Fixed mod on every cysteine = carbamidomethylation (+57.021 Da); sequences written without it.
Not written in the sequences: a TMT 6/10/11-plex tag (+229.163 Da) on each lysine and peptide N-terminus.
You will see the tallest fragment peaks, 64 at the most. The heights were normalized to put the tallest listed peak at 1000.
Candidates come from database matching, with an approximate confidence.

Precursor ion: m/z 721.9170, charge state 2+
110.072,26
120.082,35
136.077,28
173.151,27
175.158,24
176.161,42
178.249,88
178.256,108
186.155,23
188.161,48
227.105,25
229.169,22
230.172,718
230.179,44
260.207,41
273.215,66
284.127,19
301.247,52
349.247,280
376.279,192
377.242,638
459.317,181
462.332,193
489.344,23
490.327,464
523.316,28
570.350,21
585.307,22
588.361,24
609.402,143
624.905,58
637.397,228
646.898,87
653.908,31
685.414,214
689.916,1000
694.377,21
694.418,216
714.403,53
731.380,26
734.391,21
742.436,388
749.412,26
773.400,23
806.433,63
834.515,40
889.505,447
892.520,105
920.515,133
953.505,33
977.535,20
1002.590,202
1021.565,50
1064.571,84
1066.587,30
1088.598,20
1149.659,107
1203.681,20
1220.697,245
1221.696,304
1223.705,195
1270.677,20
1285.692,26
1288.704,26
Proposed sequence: FIFGPEM(ox)K (0.99)
Formula: C63[13C]8H109N11[15N]2O16S; Mass error: +10.3 ppm; Intensity explained: 73%; Neutral mass: 1441.819 Da; Residues the ladder does not order: P5-E6
Fragment annotation:
p-CH4SO++: 689.916
intact tag: 230.172
b(1): 377.242
b(2): 490.327
y(6)-CH4SO: 889.505
y(5)-CH4SO: 742.436
a(1): 349.247
b(3): 637.397
b(4): 694.418
y(4)-CH4SO: 685.414
y(7)-CH4SO: 1002.590
a(2): 462.332
y(1): 376.279
y(2)-CH4SO: 459.317
a(3): 609.402
b(6): 920.515
a(6): 892.520
y(5): 806.433
immonium F: 120.082
y(6): 953.505
y(7): 1066.587
y(2): 523.316
y(4): 749.412
y(3)-CH4SO: 588.361
internal GPE: 284.127

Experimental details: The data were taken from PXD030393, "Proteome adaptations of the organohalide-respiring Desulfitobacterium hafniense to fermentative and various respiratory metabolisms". The sample analysed here came from Desulfitobacterium hafniense DCB-2. Recorded for this sample: strain: DCB-2; material: cells; extract: OFF-Gel peptide fraction; fraction: 05. The proteins underwent trypsin digestion. Fragmentation: HCD; instrument: Orbitrap Fusion Lumos.